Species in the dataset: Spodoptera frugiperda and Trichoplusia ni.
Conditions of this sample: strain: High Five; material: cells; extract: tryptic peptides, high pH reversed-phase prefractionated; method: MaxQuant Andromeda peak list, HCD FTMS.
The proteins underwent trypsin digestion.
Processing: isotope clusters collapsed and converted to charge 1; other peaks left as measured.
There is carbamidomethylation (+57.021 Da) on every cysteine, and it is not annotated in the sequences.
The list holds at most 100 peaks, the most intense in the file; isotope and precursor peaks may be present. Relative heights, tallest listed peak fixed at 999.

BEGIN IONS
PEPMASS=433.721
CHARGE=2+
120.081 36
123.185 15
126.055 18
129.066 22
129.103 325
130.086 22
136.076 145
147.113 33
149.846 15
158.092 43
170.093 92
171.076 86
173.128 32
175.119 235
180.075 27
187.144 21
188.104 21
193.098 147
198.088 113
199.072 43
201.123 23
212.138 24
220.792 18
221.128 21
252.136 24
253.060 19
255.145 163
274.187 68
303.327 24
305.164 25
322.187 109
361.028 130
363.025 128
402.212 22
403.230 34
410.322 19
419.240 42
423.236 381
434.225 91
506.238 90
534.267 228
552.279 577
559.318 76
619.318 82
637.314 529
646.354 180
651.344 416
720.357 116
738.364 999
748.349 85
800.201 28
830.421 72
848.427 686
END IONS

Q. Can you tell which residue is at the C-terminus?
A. Arginine (R).

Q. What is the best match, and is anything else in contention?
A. QSVETFR
P(correct): 0.99
Other candidates: -

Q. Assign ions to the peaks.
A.
- 120.081: F immonium
- 158.092: y1-NH3
- 175.119: y1
- 188.104: a2
- 198.088: b2-H2O
- 199.072: b2-NH3
- 305.164: y2-NH3
- 322.187: y2
- 423.236: y3
- 534.267: y4-H2O
- 552.279: y4
- 651.344: y5
- 720.357: y6-H2O

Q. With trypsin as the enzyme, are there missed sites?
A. None.